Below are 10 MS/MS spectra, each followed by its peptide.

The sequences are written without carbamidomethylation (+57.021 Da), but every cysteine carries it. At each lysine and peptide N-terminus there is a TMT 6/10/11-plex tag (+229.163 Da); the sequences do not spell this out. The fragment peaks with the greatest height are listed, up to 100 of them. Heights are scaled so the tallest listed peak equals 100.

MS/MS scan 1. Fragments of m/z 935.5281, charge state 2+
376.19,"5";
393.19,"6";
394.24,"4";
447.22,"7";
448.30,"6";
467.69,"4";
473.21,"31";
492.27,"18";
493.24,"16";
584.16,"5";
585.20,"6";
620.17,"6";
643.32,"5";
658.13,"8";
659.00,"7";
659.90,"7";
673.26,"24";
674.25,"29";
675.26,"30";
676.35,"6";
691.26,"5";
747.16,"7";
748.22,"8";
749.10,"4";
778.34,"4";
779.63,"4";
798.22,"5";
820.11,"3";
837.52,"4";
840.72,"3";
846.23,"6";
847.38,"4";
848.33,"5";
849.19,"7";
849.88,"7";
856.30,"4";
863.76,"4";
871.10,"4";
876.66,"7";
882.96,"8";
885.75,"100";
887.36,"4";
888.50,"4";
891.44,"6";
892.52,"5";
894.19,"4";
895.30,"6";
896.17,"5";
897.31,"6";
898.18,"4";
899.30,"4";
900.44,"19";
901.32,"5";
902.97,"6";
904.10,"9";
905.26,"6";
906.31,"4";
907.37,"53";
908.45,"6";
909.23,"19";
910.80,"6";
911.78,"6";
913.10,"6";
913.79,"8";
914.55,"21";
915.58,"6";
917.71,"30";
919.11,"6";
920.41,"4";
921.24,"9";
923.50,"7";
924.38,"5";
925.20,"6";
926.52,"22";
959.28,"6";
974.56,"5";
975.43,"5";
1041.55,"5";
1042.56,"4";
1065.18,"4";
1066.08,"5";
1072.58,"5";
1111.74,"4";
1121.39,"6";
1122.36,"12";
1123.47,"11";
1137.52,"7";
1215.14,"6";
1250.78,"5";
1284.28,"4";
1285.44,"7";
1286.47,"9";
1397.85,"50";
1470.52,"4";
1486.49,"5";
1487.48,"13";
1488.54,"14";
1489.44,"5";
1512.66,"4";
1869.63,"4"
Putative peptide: QDPVELLLLSTQER [probable]
From protein: Diacylglycerol lipase-alpha (Dagla, Q6WQJ1); Protein's organism: Mus musculus
Ions assigned:
  620.17 y_5
  1072.58 y_9
  1397.85 y_12
  473.21 b_2
  1137.52 b_8
  1250.78 b_9
  926.52 precursor-H2O^2+

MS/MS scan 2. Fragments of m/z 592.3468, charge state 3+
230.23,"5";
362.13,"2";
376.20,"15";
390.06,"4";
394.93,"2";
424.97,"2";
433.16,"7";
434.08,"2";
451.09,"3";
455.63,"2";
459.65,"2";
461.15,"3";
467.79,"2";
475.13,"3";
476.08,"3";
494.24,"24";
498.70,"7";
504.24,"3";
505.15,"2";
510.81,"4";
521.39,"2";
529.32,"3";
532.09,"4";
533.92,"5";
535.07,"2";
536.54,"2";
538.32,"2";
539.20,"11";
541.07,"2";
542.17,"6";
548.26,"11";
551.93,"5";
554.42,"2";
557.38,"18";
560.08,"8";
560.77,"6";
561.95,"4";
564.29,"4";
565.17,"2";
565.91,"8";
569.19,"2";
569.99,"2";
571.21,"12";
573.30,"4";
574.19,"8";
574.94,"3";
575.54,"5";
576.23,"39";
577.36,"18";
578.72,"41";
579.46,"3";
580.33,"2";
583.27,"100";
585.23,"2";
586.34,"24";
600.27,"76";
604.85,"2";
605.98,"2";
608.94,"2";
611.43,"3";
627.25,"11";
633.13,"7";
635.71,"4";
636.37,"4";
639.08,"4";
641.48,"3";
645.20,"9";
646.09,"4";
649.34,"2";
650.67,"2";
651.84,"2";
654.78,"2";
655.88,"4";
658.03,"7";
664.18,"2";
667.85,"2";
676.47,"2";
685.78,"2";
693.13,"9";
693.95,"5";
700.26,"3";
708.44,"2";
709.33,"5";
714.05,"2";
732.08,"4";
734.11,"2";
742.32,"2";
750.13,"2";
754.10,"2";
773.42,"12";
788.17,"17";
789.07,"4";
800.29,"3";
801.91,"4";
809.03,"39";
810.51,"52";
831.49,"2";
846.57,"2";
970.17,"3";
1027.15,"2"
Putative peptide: CAALSVRPDTVK [confident]
From protein: Tyrosine-protein phosphatase non-receptor type 23 (Ptpn23, Q6PB44); Protein's organism: Mus musculus
Ions assigned:
  376.20 y_1
  475.13 y_2
  576.23 y_3
  788.17 y_5
  693.13 y_11^2+
  390.06 b_1
  461.15 b_2
  532.09 b_3
  645.20 b_4
  494.24 b_7^2+
  600.27 b_9^2+
  627.25 b_4-H2O
  586.34 precursor-H2O^3+
  577.36 y_3 isotope
  646.09 b_4 isotope
  789.07 y_5 isotope

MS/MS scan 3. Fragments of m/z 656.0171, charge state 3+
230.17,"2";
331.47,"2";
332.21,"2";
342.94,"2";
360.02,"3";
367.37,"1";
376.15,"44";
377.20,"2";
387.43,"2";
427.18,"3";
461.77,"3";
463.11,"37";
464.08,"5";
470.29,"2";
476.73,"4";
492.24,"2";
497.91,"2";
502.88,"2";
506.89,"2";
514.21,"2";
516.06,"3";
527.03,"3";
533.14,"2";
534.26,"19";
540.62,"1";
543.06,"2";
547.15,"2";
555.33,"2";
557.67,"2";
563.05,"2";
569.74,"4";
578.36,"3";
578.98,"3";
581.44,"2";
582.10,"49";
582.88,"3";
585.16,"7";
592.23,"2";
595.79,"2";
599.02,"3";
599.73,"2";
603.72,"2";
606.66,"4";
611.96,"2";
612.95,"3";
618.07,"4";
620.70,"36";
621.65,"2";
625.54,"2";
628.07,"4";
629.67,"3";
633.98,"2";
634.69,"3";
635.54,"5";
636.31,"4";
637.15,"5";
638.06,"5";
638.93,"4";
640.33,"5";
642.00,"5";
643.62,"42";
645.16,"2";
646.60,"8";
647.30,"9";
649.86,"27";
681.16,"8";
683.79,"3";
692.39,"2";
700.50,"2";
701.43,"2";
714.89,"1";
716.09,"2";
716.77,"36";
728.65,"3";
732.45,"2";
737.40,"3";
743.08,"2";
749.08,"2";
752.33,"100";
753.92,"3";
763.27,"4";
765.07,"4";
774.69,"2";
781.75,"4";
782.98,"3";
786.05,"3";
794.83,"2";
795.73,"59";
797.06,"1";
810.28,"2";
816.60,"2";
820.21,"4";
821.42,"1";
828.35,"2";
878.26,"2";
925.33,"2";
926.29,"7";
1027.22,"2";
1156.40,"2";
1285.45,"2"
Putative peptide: LFCLYTEEFASK [confident]
From protein: Putative pre-mRNA-splicing factor ATP-dependent RNA helicase DHX32 (Dhx32, Q8BZS9); Protein's organism: Mus musculus
Ions assigned:
  376.15 y_1
  463.11 y_2
  534.26 y_3
  681.16 y_4
  810.28 y_5
  342.94 b_1
  763.27 b_4
  926.29 b_5
  1285.45 b_8
  643.62 b_8^2+
  716.77 b_9^2+
  752.33 b_10^2+
  795.73 b_11^2+
  377.20 y_1 isotope
  464.08 y_2 isotope

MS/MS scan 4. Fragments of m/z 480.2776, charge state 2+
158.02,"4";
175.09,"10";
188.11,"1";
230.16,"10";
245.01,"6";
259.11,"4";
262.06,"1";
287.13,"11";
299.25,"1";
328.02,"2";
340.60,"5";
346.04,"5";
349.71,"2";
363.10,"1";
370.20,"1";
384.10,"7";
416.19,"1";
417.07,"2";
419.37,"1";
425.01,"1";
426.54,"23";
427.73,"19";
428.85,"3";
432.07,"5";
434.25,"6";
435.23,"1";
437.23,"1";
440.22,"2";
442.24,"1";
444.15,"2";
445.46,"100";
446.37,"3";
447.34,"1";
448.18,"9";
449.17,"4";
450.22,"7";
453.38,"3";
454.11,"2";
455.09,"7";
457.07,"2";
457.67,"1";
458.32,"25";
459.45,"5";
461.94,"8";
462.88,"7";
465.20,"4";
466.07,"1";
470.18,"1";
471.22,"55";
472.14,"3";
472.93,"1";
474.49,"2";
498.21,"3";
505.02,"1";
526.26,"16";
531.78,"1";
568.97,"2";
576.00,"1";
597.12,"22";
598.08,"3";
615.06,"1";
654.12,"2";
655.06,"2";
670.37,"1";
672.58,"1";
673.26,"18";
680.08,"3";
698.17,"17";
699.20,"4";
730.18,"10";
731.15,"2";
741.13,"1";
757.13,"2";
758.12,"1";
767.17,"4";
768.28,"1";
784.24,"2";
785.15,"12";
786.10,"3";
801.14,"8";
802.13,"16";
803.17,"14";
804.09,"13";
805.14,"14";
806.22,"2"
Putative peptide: GPAAATSR [confident]
From protein: E3 ubiquitin-protein ligase RNF123 (Rnf123, Q5XPI3); Protein's organism: Mus musculus
Ions assigned:
  175.09 y_1
  434.25 y_4
  673.26 y_7
  287.13 b_1
  384.10 b_2
  455.09 b_3
  526.26 b_4
  597.12 b_5
  698.17 b_6
  785.15 b_7
  158.02 y_1-NH3
  245.01 y_2-NH3
  346.04 y_3-NH3
  417.07 y_4-NH3
  767.17 b_7-H2O
  259.11 a_1
  498.21 a_4
  471.22 precursor-H2O^2+
  435.23 y_4 isotope
  598.08 b_5 isotope
  699.20 b_6 isotope
  768.28 b_7-H2O isotope
  786.10 b_7 isotope

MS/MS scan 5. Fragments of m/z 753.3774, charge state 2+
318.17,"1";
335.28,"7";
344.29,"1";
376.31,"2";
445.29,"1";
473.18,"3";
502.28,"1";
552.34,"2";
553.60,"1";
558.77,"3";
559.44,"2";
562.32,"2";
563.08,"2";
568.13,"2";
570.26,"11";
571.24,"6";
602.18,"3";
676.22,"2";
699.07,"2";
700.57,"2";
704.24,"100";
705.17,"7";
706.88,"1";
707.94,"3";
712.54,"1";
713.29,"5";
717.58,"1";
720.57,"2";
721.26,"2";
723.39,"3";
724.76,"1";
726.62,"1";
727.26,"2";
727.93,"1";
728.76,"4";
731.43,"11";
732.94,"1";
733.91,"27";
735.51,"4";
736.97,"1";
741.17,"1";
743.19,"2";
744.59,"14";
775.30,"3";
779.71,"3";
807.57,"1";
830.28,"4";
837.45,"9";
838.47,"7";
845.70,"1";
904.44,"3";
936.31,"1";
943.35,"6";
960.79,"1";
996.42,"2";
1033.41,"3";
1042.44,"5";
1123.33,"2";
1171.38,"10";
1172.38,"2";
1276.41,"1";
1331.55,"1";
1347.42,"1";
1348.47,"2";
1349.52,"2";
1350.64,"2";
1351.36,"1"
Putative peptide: NEEEVLVECR [confident]
From protein: Amyloid beta precursor protein binding family B member 2 (Apbb2, Q9DBR4); Protein's organism: Mus musculus
Ions assigned:
  563.08 y_4
  676.22 y_5
  775.30 y_6
  904.44 y_7
  1033.41 y_8
  473.18 b_2
  602.18 b_3
  731.43 b_4
  830.28 b_5
  943.35 b_6
  1042.44 b_7
  1171.38 b_8
  713.29 b_4-H2O
  744.59 precursor-H2O^2+
  1172.38 b_8 isotope

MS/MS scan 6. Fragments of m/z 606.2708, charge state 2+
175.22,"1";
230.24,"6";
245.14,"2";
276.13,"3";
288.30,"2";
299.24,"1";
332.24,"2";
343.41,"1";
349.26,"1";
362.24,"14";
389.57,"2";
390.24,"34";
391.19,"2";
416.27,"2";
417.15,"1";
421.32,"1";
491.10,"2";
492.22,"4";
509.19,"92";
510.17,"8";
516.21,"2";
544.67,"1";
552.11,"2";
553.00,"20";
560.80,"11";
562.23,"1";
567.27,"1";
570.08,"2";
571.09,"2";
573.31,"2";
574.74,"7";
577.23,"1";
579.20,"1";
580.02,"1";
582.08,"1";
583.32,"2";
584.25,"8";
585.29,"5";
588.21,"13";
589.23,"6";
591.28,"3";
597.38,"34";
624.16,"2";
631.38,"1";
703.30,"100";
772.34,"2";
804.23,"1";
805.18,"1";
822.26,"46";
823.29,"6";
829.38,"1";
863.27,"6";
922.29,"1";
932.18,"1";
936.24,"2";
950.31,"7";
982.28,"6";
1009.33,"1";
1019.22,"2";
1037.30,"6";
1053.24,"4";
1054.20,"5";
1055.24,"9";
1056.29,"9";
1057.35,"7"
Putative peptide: CPTDCSSR [confident]
From protein: Tenascin-R (Tnr, Q8BYI9); Protein's organism: Mus musculus
Ions assigned:
  509.19 y_4
  822.26 y_7
  390.24 b_1
  588.21 b_3
  703.30 b_4
  863.27 b_5
  950.31 b_6
  1037.30 b_7
  245.14 y_2-NH3
  491.10 y_4-H2O
  570.08 b_3-H2O
  362.24 a_1
  597.38 precursor-H2O^2+
  391.19 b_1 isotope
  510.17 y_4 isotope
  589.23 b_3 isotope
  823.29 y_7 isotope

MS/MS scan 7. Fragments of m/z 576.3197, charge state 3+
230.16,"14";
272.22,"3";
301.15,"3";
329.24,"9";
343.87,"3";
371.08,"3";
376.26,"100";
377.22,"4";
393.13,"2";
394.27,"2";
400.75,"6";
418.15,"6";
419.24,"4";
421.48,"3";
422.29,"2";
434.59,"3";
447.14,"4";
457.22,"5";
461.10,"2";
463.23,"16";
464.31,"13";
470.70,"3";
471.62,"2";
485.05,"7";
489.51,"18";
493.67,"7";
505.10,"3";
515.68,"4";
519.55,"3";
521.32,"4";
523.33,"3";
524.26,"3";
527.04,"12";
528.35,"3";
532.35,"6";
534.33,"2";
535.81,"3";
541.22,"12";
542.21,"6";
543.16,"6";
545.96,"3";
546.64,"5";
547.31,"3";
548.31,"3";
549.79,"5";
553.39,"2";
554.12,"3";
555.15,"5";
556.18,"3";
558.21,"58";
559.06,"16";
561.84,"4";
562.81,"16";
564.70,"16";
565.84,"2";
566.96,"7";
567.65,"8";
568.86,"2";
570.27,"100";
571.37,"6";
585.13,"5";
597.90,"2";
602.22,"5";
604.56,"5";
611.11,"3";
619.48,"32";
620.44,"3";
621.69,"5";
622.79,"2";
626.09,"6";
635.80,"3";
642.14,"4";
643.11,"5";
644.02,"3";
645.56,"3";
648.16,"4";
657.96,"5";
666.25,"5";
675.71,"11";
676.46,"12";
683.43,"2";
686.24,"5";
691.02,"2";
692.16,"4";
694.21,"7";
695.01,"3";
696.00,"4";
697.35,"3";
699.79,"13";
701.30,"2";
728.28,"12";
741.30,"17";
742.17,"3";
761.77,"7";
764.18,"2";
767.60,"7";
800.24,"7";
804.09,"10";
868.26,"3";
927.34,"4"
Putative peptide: GILEVWNTQQGPR [confident]
From protein: Rab3 GTPase-activating protein non-catalytic subunit (Rab3gap2, Q8BMG7); Protein's organism: Mus musculus
Ions assigned:
  272.22 y_2
  329.24 y_3
  457.22 y_4
  741.30 b_5
  699.79 b_10^2+
  728.28 b_11^2+
  562.81 b_8-H2O^2+
  570.27 precursor-H2O^3+
  742.17 b_5 isotope

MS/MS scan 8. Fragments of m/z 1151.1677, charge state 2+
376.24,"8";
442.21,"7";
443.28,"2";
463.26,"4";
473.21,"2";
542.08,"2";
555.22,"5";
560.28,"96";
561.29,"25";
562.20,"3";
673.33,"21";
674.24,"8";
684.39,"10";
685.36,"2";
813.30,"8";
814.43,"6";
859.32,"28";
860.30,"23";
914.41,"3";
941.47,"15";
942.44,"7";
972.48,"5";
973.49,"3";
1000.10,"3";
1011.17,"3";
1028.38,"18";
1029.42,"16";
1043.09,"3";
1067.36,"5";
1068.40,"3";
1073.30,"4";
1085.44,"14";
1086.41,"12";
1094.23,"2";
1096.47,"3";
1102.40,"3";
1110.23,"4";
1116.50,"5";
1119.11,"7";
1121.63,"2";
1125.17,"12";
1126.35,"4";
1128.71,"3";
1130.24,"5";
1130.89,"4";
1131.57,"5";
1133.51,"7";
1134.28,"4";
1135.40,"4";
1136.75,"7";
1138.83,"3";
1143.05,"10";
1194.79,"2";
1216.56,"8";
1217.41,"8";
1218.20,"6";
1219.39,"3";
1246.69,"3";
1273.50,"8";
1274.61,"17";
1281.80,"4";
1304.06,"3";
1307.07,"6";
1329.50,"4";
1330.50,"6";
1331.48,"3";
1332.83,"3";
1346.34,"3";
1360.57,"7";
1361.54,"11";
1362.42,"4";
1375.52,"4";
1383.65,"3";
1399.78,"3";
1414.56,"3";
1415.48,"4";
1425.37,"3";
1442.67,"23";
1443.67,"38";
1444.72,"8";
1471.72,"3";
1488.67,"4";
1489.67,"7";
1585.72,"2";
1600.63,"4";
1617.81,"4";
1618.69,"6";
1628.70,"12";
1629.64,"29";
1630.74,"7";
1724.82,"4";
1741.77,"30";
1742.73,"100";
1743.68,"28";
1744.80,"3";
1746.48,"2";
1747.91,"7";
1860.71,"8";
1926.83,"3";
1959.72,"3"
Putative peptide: LVIEEQSGPFIWIPSK [confident]
From protein: Disks large homolog 2 (Dlg2, Q91XM9); Protein's organism: Mus musculus
Ions assigned:
  376.24 y_1
  463.26 y_2
  560.28 y_3
  673.33 y_4
  859.32 y_5
  972.48 y_6
  1216.56 y_8
  1273.50 y_9
  1360.57 y_10
  1488.67 y_11
  1617.81 y_12
  442.21 b_2
  555.22 b_3
  684.39 b_4
  813.30 b_5
  941.47 b_6
  1028.38 b_7
  1085.44 b_8
  1329.50 b_10
  1442.67 b_11
  1628.70 b_12
  1741.77 b_13
  1102.40 y_7-NH3
  1471.72 y_11-NH3
  1067.36 b_8-H2O
  1724.82 b_13-NH3
  1143.05 precursor-NH3^2+
  443.28 b_2 isotope
  561.29 y_3 isotope
  674.24 y_4 isotope
  685.36 b_4 isotope
  942.44 b_6 isotope
  973.49 y_6 isotope
  1086.41 b_8 isotope
  1217.41 y_8 isotope

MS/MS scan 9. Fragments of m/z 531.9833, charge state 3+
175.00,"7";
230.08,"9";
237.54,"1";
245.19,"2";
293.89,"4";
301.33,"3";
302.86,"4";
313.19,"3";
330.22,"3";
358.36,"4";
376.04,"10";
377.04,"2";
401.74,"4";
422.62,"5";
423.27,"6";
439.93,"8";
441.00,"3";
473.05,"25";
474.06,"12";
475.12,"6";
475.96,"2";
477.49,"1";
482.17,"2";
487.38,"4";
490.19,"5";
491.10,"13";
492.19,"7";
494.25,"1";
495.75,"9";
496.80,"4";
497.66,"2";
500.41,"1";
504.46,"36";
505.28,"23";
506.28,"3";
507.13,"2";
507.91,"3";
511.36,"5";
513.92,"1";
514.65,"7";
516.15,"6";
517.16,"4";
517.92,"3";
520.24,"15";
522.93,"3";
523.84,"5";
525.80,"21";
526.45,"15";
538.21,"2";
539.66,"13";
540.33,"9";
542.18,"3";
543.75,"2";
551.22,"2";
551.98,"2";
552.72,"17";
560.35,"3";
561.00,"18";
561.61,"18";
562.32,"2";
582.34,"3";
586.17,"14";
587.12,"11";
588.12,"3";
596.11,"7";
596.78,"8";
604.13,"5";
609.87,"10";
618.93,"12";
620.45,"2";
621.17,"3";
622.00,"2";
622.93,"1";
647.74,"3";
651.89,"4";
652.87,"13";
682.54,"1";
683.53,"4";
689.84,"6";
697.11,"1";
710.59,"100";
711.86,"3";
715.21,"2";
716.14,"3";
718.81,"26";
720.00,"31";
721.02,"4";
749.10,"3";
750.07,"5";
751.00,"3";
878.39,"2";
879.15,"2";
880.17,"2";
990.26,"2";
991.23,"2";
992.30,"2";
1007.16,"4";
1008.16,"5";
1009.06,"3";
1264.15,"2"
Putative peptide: RSGSVYEPLK [probable]
From protein: Phosphorylase b kinase regulatory subunit beta (Phkb, Q7TSH2); Protein's organism: Mus musculus
Ions assigned:
  376.04 y_1
  586.17 y_3
  878.39 y_5
  561.61 y_8^2+
  473.05 b_2
  716.14 b_5
  504.46 b_7^2+
  609.87 b_9^2+
  495.75 b_7-H2O^2+
  439.93 y_5^2+ or b_6^2+
  525.80 precursor-H2O^3+
  377.04 y_1 isotope

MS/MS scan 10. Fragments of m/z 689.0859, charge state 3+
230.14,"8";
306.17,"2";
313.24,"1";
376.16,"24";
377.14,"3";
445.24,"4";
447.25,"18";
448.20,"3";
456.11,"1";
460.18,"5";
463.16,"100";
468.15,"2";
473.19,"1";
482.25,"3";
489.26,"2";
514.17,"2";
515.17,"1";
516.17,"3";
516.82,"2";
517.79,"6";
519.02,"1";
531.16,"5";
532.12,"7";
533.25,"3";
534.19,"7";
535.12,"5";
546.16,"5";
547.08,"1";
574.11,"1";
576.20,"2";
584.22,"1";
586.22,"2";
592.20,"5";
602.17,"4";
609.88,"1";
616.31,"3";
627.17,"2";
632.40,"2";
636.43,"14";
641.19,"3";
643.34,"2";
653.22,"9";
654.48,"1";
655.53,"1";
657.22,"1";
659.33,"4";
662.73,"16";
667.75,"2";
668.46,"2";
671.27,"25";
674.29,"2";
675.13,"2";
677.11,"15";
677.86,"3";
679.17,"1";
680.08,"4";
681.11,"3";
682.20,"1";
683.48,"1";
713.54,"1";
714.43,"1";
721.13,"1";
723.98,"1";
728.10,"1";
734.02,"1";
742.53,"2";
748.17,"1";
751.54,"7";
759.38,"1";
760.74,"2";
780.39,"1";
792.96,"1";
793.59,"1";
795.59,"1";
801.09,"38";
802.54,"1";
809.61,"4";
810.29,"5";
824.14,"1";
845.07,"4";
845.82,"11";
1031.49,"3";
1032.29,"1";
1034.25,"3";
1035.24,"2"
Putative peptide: ILPQPQGAPVSTTVAK [probable]
From protein: RIMS-binding protein 2 (Rimbp2, Q80U40); Protein's organism: Mus musculus
Ions assigned:
  376.16 y_1
  447.25 y_2
  546.16 y_3
  1031.49 y_8
  516.17 y_8^2+
  517.79 b_8^2+
  659.33 b_11^2+
  845.82 b_15^2+
  801.09 b_14-H2O^2+
  653.22 a_4
  377.14 y_1 isotope
  448.20 y_2 isotope
  547.08 y_3 isotope

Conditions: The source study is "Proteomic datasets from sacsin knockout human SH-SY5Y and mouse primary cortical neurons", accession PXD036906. Organism: Mus musculus. Enzyme: trypsin. The technique used to fragment the peptides was CID. Fragment tolerance: 0.5 m/z.